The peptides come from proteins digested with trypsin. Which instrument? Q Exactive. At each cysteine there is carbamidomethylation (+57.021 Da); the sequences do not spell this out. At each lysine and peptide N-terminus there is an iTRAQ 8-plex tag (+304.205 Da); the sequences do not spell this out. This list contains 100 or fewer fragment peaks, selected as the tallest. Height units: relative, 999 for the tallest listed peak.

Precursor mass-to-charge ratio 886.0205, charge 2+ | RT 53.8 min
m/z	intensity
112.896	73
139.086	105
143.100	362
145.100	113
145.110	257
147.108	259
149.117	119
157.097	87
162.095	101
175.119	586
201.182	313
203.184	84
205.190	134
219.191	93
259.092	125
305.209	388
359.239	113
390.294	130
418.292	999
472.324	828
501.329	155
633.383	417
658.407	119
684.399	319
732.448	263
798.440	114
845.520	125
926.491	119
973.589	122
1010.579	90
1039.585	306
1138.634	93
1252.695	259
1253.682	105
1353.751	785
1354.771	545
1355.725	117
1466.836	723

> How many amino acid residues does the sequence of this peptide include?
13 residues.

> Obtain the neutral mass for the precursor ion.
M = (m/z − 1.00728) × 2 = 1770.026 Da.

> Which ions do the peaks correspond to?
175.119 → y1+ +R
359.239 → y3+ +AL
472.324 → y4+ +L
684.399 → y6+ +PD
798.440 → y7+ +N
926.491 → y8+ +Q
1039.585 → y9+ +L
1138.634 → y10+ +V
1252.695 → y11+ +N
1353.751 → y12+ +T
418.292 → b1+ +I
633.383 → b3+ +TN
732.448 → b4+ +V
845.520 → b5+ +L
973.589 → b6+ +Q
501.329 → b2-H2O+
390.294 → a1+
305.209 → intact tag

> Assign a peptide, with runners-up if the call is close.
ITNVLQNPDLALR (prob. 99%)

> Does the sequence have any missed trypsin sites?
Missed cleavages: none.

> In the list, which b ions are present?
b1, b3, b4, b5 and b6.